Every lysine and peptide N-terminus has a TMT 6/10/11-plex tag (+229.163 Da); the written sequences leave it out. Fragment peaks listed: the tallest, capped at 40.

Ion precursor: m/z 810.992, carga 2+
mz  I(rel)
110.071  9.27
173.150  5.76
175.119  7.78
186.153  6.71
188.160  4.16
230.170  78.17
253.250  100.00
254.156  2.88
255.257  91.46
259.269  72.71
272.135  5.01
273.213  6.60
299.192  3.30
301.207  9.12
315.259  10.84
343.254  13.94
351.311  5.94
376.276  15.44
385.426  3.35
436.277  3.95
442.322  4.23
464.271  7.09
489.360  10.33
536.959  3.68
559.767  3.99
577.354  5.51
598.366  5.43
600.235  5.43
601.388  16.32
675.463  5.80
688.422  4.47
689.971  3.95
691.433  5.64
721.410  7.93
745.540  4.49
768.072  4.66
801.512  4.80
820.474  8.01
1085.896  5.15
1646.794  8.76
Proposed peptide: AYLGSVLSPQK [firm]
Modified residues: only the fixed ones | Formula: C69[13C]8H127N15[15N]2O20 | Share of listed intensity explained: 28% | Cleavages seen: 8 of 10 | Observed mass: 1619.969 Da | Order taken from the database: G4-S5, P9-Q10
Ions assigned:
tag ion 230.170
a(1) 273.213
b(1) 301.207
y(1) 376.276
a(2) 436.277
b(2) 464.271
b(3) 577.354
y(3) 601.388
y(4) 688.422
b(5) 721.410
b(6) 820.474

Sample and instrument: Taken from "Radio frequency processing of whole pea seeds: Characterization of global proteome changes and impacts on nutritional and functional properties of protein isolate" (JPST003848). The analysed material came from Lathyrus oleraceus subsp. oleraceus. Yellow pea seeds were treated with radio frequency processing and the protein isolate was analysed by TMT-labelled global proteomics. Runs are fractions of two TMT plexes; the mixed conditions are labelled within each run. Conditions of this sample: material: seed protein isolate. Proteins were subjected to digestion with trypsin. Instrument used: Q Exactive.